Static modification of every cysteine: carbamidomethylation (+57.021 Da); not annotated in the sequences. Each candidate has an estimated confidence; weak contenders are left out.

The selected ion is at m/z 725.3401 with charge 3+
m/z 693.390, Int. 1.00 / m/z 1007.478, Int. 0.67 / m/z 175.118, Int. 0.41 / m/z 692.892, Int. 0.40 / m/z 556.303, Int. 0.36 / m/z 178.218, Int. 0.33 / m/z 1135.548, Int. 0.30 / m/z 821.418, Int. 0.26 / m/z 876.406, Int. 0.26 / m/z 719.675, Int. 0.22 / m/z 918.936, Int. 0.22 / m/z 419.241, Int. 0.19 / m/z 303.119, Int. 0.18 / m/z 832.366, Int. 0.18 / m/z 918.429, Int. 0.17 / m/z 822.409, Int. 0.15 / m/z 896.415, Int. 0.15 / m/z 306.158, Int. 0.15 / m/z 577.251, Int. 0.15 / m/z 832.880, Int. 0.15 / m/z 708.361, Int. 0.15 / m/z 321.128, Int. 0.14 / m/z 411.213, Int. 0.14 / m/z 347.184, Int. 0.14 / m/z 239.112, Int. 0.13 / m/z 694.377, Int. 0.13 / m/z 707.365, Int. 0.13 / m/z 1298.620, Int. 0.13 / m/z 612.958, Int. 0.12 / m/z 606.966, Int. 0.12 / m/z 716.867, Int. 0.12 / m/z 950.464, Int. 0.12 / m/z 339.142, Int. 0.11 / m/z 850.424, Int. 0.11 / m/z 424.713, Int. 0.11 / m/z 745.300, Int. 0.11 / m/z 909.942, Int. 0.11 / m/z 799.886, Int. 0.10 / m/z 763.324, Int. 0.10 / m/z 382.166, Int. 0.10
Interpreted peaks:
y1+ +R: 175.12
y2+ +M: 306.16
y3+ +I: 419.24
y4+ +H: 556.30
y5++ +H: 347.18
y7+ +GA: 821.42
y7++: 411.21
y8+ +E: 950.46
y9+ +G: 1007.48
y10+ +Q: 1135.55
y11+ +Y: 1298.62
y15++: 918.43
b3+ +NSH: 339.14
b5+ +HT: 577.25
b6+ +W: 763.32
b6++: 382.17
b7+ +L: 876.41
y15-NH3++: 909.94
b3-H2O+: 321.13
precursor-NH3+++: 719.68
int HT: 239.11
y15++ isotope: 918.94
Call: NSHHTWLYQGEGAHHIMR (99%)
PTMs: none | Formula: C95H136N32O26S | Precursor mass error: -1.8 ppm | Explained intensity: 55% | From protein: Transmembrane prolyl 4-hydroxylase (P4HTM, Q9NXG6) | Protein positions: 274-291 | Organism: Homo sapiens

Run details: Sample: Homo sapiens. RPE pellets freeze/thawed, differential centrifugation to organelle-enriched fraction; surfactant cocktail extraction, precipitation, on-pellet tryptic digestion; nano-LC (65 cm C18, 180 min) Orbitrap Fusion Lumos DDA, HCD, 240k MS1 (IonStar label-free). The sample: material: retinal pigment epithelium, organelle-enriched fraction; clinical group: no AMD (Minnesota Grading System stage 1). The sample was digested using trypsin. Mass spectrometer: Orbitrap Fusion Lumos.